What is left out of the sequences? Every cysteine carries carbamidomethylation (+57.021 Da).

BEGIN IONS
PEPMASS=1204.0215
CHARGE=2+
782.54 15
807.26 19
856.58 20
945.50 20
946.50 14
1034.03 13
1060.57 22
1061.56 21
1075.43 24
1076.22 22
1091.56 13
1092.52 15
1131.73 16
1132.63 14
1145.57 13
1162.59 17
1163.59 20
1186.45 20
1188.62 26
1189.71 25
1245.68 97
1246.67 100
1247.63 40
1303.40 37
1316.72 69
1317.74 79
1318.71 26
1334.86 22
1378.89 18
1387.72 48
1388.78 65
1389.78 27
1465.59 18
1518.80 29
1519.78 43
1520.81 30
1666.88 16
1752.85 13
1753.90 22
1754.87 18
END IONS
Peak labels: 782.54: y7, 945.50: y8, 1060.57: y9, 1131.73: y10, 1188.62: y11, 1245.68: y12, 1316.72: y13, 1387.72: y14, 1518.80: y15, 1752.85: y17, 1091.56: b9, 1162.59: b10, 1145.57: b10-17, 946.50: y8 iso1, 1132.63: y10 iso1
Best match: YESFQSFMAAGGADYYNTSGLK
Estimated probability: 90%
Monoisotopic mass: 2406.0474 Da | Error: -7.9 ppm | Share of listed intensity explained: 36% | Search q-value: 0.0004 | Taxon: Chlamydomonas reinhardtii | Neutral mass: 2406.028 Da | Stretches of unproven order: Y1-Q5, S6-F7, Y16-K22

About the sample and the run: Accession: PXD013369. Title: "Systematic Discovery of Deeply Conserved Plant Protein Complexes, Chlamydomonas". Origin (species): Chlamydomonas reinhardtii. Native lysis (liquid N2 grinding, freeze-thaw, NP40 buffer, sonication) or CelLytic PN nuclear extraction; SEC (BioSep-SEC-s4000) or mixed-bed ion exchange (PolyWAX-PolyWAX-PolyCAT); trypsin digestion (SP3 or in solution); C18 desalting; 75 min topspeed CID LC-MS/MS on Orbitrap Fusion or Fusion Lumos. Sample conditions: run type: fraction series; strain: UTEX 2337 (cell wall-less); material: whole cells; extract: nuclear extract (CelLytic PN kit); method: size exclusion fractionation (BioSep-SEC-s4000), Orbitrap Fusion; fraction: 34. Proteins were cut into peptides with trypsin. Expect fragment mass errors of up to 0.5 m/z.